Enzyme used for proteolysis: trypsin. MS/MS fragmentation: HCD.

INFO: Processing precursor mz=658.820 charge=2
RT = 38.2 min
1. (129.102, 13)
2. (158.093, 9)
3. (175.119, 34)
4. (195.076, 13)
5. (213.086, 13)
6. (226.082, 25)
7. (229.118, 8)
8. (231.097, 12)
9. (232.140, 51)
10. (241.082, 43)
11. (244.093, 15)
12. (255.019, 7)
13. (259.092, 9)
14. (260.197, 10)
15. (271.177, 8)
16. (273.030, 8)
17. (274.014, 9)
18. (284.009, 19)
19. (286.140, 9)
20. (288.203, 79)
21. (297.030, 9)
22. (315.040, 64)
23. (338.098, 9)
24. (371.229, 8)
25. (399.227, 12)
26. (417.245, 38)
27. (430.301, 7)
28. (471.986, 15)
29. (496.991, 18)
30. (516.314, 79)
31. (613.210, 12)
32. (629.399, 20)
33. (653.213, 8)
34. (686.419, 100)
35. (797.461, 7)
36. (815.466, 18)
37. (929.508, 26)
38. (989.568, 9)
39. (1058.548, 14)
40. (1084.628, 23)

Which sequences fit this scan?
EEENEGIVQ(deam)LR (0.99)

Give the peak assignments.
y(1)-17 158.093 | y(1) 175.119 | int. EN-18 226.082 | int. VQ(deam) 229.118 | a(2) 231.097 | b(2)-18 241.082 | int. EN 244.093 | b(2) 259.092 | y(2)-17 271.177 | y(2) 288.203 | y(7)-18(2+) 399.227 | y(3) 417.245 | y(4) 516.314 | b(5)-18 613.210 | y(5) 629.399 | y(6) 686.419 | y(7) 815.466 | y(8) 929.508 | y(9) 1058.548